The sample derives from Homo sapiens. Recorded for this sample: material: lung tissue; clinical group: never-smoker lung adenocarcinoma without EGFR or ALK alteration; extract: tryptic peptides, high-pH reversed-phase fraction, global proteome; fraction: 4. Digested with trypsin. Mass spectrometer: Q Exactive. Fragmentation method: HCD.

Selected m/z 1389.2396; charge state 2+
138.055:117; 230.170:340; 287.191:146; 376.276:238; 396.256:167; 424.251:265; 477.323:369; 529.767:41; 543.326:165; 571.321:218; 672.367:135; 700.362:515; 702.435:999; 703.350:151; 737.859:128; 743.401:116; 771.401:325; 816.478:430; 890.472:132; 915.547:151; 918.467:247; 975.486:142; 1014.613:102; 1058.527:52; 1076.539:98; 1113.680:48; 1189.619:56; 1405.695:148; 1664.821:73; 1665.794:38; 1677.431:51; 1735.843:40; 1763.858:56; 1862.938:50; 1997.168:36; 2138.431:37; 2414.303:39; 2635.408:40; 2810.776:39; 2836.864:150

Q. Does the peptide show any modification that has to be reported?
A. Yes. Modification entry: a TMT 6/10/11-plex tag on the N-terminus, carbamidomethylation on C12 and a TMT 6/10/11-plex tag on K21.

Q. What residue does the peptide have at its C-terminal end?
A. Lysine (K).

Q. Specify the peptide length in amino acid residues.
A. It has 21 residues.

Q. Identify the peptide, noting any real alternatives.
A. [TMT6plex]-GHFEAFGTLTDC[Carbamidomethyl]VVVVNPQTK[TMT6plex] - 99%

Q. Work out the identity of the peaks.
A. 376.276 is y1+ +K[TMT6plex], 477.323 is y2+ +T, 702.435 is y4+ +PQ, 816.478 is y5+ +N, 915.547 is y6+ +V, 1014.613 is y7+ +V, 1113.680 is y8+ +V, 287.191 is b1+ +[TMT6plex]-G, 424.251 is b2+ +H, 571.321 is b3+ +F, 700.362 is b4+ +E, 771.401 is b5+ +A, 918.467 is b6+ +F, 975.486 is b7+ +G, 1076.539 is b8+ +T, 1189.619 is b9+ +L, 1405.695 is b11+ +TD, 703.350 is b11++, 1763.858 is b14+ +C[Carbamidomethyl]VV, 1862.938 is b15+ +V, 1058.527 is b8-H2O+, 396.256 is a2+, 543.326 is a3+, 672.367 is a4+, 743.401 is a5+, 890.472 is a6+, 230.170 is cleaved tag

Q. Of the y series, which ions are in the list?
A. y1, y2, y4, y5, y6, y7 and y8.

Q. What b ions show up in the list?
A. b1, b2, b3, b4, b5, b6, b7, b8, b9, b11, b14 and b15.

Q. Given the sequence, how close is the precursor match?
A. Calculated m/z 1389.2385 implies an error of +0.8 ppm.